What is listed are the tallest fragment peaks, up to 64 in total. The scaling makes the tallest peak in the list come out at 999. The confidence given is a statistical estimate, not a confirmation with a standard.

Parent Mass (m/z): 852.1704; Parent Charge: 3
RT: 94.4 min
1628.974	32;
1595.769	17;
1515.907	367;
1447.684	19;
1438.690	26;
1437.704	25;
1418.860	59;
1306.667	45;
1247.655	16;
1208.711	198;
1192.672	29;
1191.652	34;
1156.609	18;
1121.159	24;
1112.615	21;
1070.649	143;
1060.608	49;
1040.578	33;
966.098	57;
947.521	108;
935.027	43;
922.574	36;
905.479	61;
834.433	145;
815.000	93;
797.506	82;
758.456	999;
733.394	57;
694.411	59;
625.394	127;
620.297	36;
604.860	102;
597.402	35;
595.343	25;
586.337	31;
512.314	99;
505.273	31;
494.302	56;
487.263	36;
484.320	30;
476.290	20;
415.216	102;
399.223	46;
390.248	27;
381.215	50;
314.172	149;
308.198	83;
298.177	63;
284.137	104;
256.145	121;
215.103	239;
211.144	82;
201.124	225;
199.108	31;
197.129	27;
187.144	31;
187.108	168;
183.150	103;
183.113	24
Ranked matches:
1) DVVTPLSTLLPPIPNSIPLRGQVK: 90%
Calculated monoisotopic mass: 2553.4894 Da | Mass error: -0.0 ppm | Matched intensity: 68% | Bond coverage: 8 of 23 | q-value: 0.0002 | Protein: Isoform 2 of Zinc finger CCCH domain-containing protein 18 (Zc3h18, Q0P678-2) | Measured neutral mass: 2553.489 Da
Fragment matches: internal-VT-H2O (183.113) | internal-PL-CO (183.150) | a_2 (187.108) | internal-TP (199.108) | internal-VT (201.124) | internal-PL (211.144) | b_2 (215.103) | internal-VTP (298.177) | internal-LPP (308.198) | b_3 (314.172) | internal-TPLS (399.223) | b_4 (415.216) | y_11(2+) (604.860) | internal-PLSTLL (625.394) | y_14(2+) (758.456) | y_7 (797.506) | y_15(2+) (815.000) | y_20(2+) (1070.649) | y_21(2+) (1121.159) | y_11 (1208.711) | y_13 (1418.860) | y_14 (1515.907) | y_15 (1628.974)

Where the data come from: The sample was sourced from Mus musculus. Recorded for this sample: material: nuclear extract; extract: GFP-trap immunoprecipitate. For digestion, trypsin was used. Instrument: Q Exactive HF-X, HCD.